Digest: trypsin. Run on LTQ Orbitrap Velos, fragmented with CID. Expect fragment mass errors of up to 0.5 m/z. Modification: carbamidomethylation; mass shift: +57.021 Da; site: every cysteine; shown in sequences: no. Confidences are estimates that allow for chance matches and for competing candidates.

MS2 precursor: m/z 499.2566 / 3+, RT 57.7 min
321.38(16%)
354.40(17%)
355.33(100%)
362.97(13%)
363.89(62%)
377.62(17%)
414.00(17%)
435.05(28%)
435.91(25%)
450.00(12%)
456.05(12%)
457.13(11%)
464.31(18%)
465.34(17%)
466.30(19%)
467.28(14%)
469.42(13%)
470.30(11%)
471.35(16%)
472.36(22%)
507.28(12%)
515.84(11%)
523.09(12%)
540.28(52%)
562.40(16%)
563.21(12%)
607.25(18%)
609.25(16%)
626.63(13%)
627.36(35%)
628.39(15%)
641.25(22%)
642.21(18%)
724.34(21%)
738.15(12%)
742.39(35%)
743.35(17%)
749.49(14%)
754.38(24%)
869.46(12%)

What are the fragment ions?
y3 = 355.33 | y5 = 540.28 | y7 = 742.39 | y6 = 627.36 | b6 = 754.38 | b5 = 641.25 | y4-NH3 = 466.30 | y7 13C = 743.35 | b6 2+ = 377.62 | b5 2+ = 321.38 | b10-H2O 2+ = 562.40 | y6 13C = 628.39 | b7 = 869.46 | b9 2+ = 507.28

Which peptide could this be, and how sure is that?
FLHQDIDSGQGIR[Label:13C(6)15N(4)]
Reliability: firm, 99%

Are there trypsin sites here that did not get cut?
Zero.

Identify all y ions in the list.
y3, y5, y6 and y7.